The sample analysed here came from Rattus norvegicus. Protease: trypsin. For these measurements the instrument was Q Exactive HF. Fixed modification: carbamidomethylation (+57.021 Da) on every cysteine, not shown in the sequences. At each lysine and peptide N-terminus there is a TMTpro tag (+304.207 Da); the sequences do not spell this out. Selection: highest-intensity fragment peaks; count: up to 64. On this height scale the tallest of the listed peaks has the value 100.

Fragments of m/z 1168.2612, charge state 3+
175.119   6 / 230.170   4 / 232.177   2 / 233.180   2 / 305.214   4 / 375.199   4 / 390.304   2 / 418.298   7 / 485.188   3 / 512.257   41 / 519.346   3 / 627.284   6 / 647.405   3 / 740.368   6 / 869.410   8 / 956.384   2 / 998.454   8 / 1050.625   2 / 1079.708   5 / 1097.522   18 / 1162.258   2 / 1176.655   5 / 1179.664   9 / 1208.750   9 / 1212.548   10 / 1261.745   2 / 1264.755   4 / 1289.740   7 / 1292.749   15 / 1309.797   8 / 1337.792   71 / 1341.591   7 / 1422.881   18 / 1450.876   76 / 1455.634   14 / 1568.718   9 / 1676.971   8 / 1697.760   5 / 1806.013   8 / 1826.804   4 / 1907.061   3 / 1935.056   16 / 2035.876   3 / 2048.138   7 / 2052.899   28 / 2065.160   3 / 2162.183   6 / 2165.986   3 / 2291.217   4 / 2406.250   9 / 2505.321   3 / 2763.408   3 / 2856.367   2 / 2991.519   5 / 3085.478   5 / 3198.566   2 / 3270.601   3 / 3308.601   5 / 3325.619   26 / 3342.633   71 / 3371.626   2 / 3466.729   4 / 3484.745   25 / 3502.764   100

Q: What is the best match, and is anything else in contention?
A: LTQKEEIPEEELNEDVEEIDHAER
Posterior probability: 99%

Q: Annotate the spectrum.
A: 175.12 [y1 +R], 375.20 [y3 +AE], 512.26 [y4 +H], 627.28 [y5 +D], 740.37 [y6 +I], 869.41 [y7 +E], 998.45 [y8 +E], 1097.52 [y9 +V], 1212.55 [y10 +D], 1341.59 [y11 +E], 1455.63 [y12 +N], 1568.72 [y13 +L], 1697.76 [y14 +E], 1826.80 [y15 +E], 2052.90 [y17 +PE], 2165.99 [y18 +I], 2856.37 [y21 +KEE], 3085.48 [y23 +TQ], 418.30 [b1 +L], 519.35 [b2 +T], 647.41 [b3 +Q], 1079.71 [b4 +K], 1208.75 [b5 +E], 1337.79 [b6 +E], 1450.88 [b7 +I], 1676.97 [b9 +PE], 1806.01 [b10 +E], 1935.06 [b11 +E], 2048.14 [b12 +L], 2162.18 [b13 +N], 2291.22 [b14 +E], 2406.25 [b15 +D], 2505.32 [b16 +V], 2763.41 [b18 +EE], 2991.52 [b20 +ID], 2035.88 [y17-17], 390.30 [a1], 1309.80 [a6], 1422.88 [a7], 1907.06 [a11], 1162.26 [p-18^3], 3502.76 [p], 485.19 [int. PEEE], 305.21 [tag ion]

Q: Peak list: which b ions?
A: b1, b2, b3, b4, b5, b6, b7, b9, b10, b11, b12, b13, b14, b15, b16, b18 and b20.

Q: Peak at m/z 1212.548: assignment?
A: The ion observed at m/z 1212.548 is y10. It represents the last 10 residues (DVEEIDHAER), charge 1+.

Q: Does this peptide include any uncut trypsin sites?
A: 1 in total, after K4.